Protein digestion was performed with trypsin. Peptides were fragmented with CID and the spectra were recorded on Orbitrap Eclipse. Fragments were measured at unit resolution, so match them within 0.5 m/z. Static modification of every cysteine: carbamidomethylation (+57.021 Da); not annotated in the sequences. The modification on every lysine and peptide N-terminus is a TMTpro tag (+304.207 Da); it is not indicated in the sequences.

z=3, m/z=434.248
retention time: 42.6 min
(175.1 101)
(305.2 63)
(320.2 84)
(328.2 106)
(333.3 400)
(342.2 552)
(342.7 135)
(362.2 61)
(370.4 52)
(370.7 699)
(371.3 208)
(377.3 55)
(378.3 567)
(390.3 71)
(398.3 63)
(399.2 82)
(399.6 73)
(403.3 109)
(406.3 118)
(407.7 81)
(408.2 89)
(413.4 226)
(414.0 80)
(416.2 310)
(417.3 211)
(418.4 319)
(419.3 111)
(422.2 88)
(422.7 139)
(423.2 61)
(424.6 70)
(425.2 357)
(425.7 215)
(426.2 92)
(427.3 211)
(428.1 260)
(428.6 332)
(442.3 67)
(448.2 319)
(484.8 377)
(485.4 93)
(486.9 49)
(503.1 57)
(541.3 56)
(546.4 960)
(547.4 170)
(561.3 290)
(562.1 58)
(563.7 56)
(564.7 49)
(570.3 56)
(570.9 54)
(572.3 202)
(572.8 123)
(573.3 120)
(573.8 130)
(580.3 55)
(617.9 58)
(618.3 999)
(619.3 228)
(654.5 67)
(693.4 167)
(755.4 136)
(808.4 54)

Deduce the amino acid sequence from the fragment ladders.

Since the precursor at m/z 434.248 has charge 3+, its neutral mass is 1299.722 Da.

Here is the y series, read from the C-terminus and starting from water plus a proton (19.018):
y1 175.1: +156.1 = R
y3 333.3: +158.2 = tentatively A + S, or G + T, order unknown
y4 448.2: +114.9 = D
y5 561.3: +113.1 = L/I
y6 618.3: +57.0 = G
y7 755.4: +137.1 = H
Taking the last y ion from MH+ leaves 545.3 = tentatively L/I + Q, after taking off the terminal +304.21, order unknown

Take a proton (1.007) as the start and read the b series from the N-terminus:
b1 418.4: +417.4 = L/I with the terminal +304.21
b2 546.4: +128.0 = Q

Putting the steps together: LQHGLD<158.2>R. This is not a full sequence. Leu and Ile weigh the same, so both are written L.

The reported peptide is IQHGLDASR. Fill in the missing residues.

The gap of 158.2 is AS, calculated 158.069.
Whole peptide: calculated 1299.722 Da, measured 1299.722.

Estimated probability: 0.99
Fragment matches: 618.3 is y6, 546.4 is b2, 370.7 is b4 2+, 378.3 is y7 2+, 342.2 is b3 2+, 333.3 is y3, 484.8 is b6 2+, 428.6 is precursor-H2O 3+, 418.4 is b1, 448.2 is y4, 561.3 is y5, 619.3 is y6 13C, 427.3 is b5 2+, 547.4 is b2 13C, 755.4 is y7, 419.3 is b1 13C, 175.1 is y1, 390.3 is a1, 442.3 is y8 2+, 562.1 is y5 13C, 563.7 is b8 2+